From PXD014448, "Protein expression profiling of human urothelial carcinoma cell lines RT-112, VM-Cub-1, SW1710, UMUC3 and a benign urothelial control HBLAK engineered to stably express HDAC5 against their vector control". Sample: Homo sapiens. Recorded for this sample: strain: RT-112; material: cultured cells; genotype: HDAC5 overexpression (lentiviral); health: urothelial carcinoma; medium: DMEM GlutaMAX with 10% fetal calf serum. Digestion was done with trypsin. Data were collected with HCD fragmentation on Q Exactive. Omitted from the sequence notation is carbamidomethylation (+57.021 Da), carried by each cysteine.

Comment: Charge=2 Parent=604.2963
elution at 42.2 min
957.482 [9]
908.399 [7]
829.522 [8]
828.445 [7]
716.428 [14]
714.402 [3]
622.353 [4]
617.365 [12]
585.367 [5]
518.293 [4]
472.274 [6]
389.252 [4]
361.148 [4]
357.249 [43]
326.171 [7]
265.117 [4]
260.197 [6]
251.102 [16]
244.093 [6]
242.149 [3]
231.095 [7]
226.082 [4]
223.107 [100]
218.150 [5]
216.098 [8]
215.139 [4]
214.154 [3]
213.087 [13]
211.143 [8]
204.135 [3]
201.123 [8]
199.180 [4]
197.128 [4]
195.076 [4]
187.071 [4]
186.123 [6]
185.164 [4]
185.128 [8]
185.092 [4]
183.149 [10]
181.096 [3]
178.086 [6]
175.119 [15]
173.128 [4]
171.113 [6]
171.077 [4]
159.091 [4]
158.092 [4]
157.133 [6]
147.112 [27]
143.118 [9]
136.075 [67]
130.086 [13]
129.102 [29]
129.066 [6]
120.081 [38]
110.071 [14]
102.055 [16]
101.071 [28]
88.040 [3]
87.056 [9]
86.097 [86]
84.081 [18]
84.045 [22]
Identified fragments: 147.112 = y1; 260.197 = y2; 357.249 = y3; 472.274 = y4; 714.402 = y6; 828.445 = y7; 957.482 = y8; 251.102 = b2; 129.102 = y1-H2O; 130.086 = y1-NH3; 223.107 = a2; 183.149 = internal PL-CO; 185.092 = internal DP-CO; 211.143 = internal PL; 213.087 = internal DP; 216.098 = internal EN-CO; 226.082 = internal EN-H2O; 244.093 = internal EN; 326.171 = internal LDP; 84.045 = imm. E-H2O; 84.081 = imm. K-NH3; 86.097 = imm. L/I; 87.056 = imm. N; 88.040 = imm. D; 102.055 = imm. E; 136.075 = imm. Y
Putative IDs:
#1 SYENELDPLK, 99%
Modified residues: none | Formula: C53H82N12O20 | Theoretical neutral mass: 1206.5768 Da | Matched intensity: 66% | Backbone bonds with an ion: 7 of 9 | Neutral mass: 1206.578 Da | Residues whose order the peaks leave open: S1-Y2, E5-L6